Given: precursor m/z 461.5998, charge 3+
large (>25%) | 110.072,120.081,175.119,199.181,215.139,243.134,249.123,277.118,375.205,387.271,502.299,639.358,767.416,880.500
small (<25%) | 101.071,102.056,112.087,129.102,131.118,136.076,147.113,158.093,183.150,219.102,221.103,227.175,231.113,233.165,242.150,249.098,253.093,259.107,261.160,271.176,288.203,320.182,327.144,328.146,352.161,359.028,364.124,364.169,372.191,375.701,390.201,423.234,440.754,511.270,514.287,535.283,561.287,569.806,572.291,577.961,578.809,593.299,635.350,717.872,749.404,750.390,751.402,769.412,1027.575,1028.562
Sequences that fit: {"LLEFLQHDVIR": 0.99}
Molecular formula: C64H103N17O17 | Intensity explained: 83% | Bonds covered: 10 of 10 | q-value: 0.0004 | From protein: Probable arginine--tRNA ligase, cytoplasmic (ArgRS, Q9VXN4) | Protein positions: 228-238 | Protein's organism: Drosophila melanogaster
Labelled peaks: {"199.181": "a2", "639.358": "y5", "120.081": "immonium F", "767.416": "y6", "249.123": "int. EF-CO", "175.119": "y1", "502.299": "y4", "387.271": "y3", "880.500": "y7", "243.134": "int. LE", "110.072": "immonium H", "215.139": "int. LE-CO", "277.118": "int. EF", "375.205": "y6-H2O++", "233.165": "int. FL-CO", "375.701": "y6-NH3++", "320.182": "y5++", "750.390": "y6-NH3", "227.175": "b2", "569.806": "y9-H2O++", "101.071": "immonium Q", "390.201": "int. LEF", "1027.575": "y8", "514.287": "y8++", "288.203": "y2", "440.754": "y7++", "253.093": "int. HD", "749.404": "y6-H2O", "259.107": "int. EF-H2O", "261.160": "int. FL", "102.056": "immonium E", "242.150": "int. LQ", "578.809": "y9++", "271.176": "y2-NH3", "352.161": "int. HDV", "372.191": "int. LEF-H2O", "635.350": "y10++", "158.093": "y1-NH3", "112.087": "immonium R-NH3"}

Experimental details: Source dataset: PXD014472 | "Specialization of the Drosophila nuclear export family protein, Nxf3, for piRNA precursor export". The biological source of the sample is Drosophila melanogaster. The study asks how piRNA precursors from dual-strand clusters in Drosophila ovaries are exported from the nucleus, and identifies Bootlegger and Nxf3 as required factors. Nxf3 was immunoprecipitated from wild-type ovaries and its co-purifying proteins were identified by mass spectrometry. Recorded for this sample: strain: w1118; material: ovary; genotype: wild type (control); time: 3-5 days old; treatment: Nxf3 immunoprecipitation; extract: anti-Nxf3 immunoprecipitate, on-bead trypsin digest. Proteins were cut into peptides with trypsin. For these measurements the instrument was Q Exactive HF and fragmentation was done by HCD.